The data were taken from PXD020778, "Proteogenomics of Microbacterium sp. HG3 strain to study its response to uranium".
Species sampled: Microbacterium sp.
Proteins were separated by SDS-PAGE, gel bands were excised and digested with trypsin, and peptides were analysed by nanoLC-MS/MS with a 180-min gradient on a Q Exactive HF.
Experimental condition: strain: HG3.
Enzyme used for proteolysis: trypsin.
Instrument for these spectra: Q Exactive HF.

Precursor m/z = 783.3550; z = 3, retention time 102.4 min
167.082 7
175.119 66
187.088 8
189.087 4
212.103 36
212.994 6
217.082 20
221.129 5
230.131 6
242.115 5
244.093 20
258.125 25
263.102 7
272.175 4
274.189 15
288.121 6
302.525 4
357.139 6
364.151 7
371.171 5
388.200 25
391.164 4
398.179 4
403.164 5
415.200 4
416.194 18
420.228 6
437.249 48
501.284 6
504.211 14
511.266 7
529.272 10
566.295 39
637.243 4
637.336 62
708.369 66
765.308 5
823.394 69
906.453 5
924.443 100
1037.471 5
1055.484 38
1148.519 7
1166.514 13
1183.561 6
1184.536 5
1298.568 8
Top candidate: GTAWLDTGTFDQMTDAAEYVR
How sure: near certain
Not ruled out: -
PTMs: none
Theoretical neutral mass: 2347.0427 Da
Precursor mass error: +0.2 ppm
Share of listed intensity explained: 89%
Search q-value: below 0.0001
Order taken from the database: G1-W4, D6-F10
Ions assigned:
175.119,y1
189.087,internal DT-CO
212.103,b3-H2O
217.082,internal DT
230.131,internal AW-CO
244.093,internal DQ
258.125,internal AW
263.102,internal FD
274.189,y2
288.121,internal TDA
364.151,internal TFD
388.200,a4
391.164,internal FDQ
398.179,b4-H2O
415.200,internal WLD
416.194,b4
420.228,y3-NH3
437.249,y3
501.284,a5
511.266,b5-H2O
529.272,b5
566.295,y4
637.336,y5
708.369,y6
823.394,y7
924.443,y8
1037.471,y9-H2O
1055.484,y9
1166.514,y10-NH3
1183.561,y10
1298.568,y11